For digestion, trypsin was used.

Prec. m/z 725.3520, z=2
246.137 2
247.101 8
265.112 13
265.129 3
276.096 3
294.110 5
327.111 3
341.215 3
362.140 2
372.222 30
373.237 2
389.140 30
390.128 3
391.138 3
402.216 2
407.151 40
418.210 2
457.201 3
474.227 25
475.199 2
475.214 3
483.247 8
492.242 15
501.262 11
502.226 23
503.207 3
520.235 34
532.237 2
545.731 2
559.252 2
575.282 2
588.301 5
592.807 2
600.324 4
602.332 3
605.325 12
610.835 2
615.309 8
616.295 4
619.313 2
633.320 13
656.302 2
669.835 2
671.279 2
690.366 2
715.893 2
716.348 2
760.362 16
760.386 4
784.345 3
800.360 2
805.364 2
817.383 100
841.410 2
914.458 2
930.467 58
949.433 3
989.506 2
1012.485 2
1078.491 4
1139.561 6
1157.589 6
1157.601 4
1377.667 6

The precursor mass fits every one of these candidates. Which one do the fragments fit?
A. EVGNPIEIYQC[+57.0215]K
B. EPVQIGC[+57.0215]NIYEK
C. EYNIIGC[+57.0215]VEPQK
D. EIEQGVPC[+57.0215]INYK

C. The b and y ion matches total 0 for A, 0 for B, 12 for C and 0 for D.

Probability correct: 99%
Peak assignments: 817.38 is y7; 930.47 is y8; 407.15 is b3; 520.24 is b4; 372.22 is y3; 389.14 is b3-H2O; 502.23 is b4-H2O; 760.36 is y6; 492.24 is a4; 633.32 is b5; 265.11 is a2; 605.33 is a5; 501.26 is y4; 483.25 is y4-H2O; 615.31 is b5-H2O; 1139.56 is y10-H2O; 616.30 is b5-NH3; 1078.49 is b9; 600.32 is y5; 1157.60 is y10; 341.22 is int(NII); 390.13 is b3-NH3; 949.43 is b8; 503.21 is b4-NH3; 800.36 is y7-NH3; 716.35 is parent-H2O^2